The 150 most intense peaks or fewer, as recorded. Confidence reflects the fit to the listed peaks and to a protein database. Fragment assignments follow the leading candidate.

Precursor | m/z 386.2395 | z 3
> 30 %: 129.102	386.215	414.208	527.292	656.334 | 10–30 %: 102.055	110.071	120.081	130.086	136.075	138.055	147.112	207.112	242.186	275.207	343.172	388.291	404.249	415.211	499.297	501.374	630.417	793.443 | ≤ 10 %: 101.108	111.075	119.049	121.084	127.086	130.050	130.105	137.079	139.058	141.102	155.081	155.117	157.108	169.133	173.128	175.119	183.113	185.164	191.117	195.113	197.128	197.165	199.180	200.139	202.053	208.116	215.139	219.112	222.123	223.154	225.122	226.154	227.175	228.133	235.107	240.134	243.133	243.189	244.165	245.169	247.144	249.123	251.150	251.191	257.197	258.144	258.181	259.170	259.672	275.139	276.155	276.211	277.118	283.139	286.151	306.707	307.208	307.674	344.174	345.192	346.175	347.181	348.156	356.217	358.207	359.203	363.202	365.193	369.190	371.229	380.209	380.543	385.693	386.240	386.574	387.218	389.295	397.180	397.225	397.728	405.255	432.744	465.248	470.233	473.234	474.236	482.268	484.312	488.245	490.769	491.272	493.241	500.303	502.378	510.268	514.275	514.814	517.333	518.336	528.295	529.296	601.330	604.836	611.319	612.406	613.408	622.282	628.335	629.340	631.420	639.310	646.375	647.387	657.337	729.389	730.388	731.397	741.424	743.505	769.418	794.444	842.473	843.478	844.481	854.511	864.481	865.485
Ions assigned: y(1) +K at 147.11 | y(2) +K at 275.21 | y(3) +I at 388.29 | y(4) +L at 501.37 | y(4)^2 at 251.19 | y(5) +E at 630.42 | y(6) +L at 743.51 | b(2) +RQ[+0.9840] at 286.15 | b(3) +G at 343.17 | b(4) +A at 414.21 | b(5) +L at 527.29 | b(6) +E at 656.33 | b(7) +L at 769.42 | y(1)-H2O at 129.10 | y(1)-NH3 at 130.09 | y(2)-H2O at 257.20 | y(2)-NH3 at 258.18 | y(5)-H2O at 612.41 | y(5)-H2O^2 at 306.71 | b(4)-NH3 at 397.18 | b(5)-NH3 at 510.27 | b(6)-NH3 at 639.31 | a(4) at 386.22 | a(5) at 499.30 | a(6) at 628.34 | a(7) at 741.42 | parent^3 at 386.24 | internal LEL at 356.22 | internal ELIK at 484.31 | Imm-K at 101.11 | Imm-E at 102.06 | y(1)-H2O 13C at 130.11 | y(2) 13C at 276.21 | y(5)-H2O^2 13C at 307.21 | b(3) 13C at 344.17 | parent^3 13C at 386.57 | a(4) 13C at 387.22 | y(3) 13C at 389.30 | b(4) 13C at 415.21 | a(5) 13C at 500.30 | y(4) 13C at 502.38 | b(5) 13C at 528.30 | b(5) 13C2 at 529.30 | y(5)-H2O 13C at 613.41 | a(6) 13C at 629.34 | y(5) 13C at 631.42 | b(6) 13C at 657.34
Rank 1: RQ[+0.9840]GALELIKK, probability 99%
Modifications: deamidation on Q2 | Calculated monoisotopic mass: 1155.6976 Da | Precursor error: -0.8 ppm | Share of listed intensity explained: 60% | Backbone bonds with an ion: 8 of 9 | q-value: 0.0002 | Source protein: Complement C3 (C3, P01024) | Residues: 1042-1051 | Protein's organism: Homo sapiens | Order taken from the database: R1-Q2

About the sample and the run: The sample under study is from Homo sapiens. Recorded for this sample: material: right atrium biopsy; clinical group: mitral valve regurgitation; fraction: 12. The peptides come from proteins digested with trypsin. Spectra from Q Exactive, fragmentation method HCD.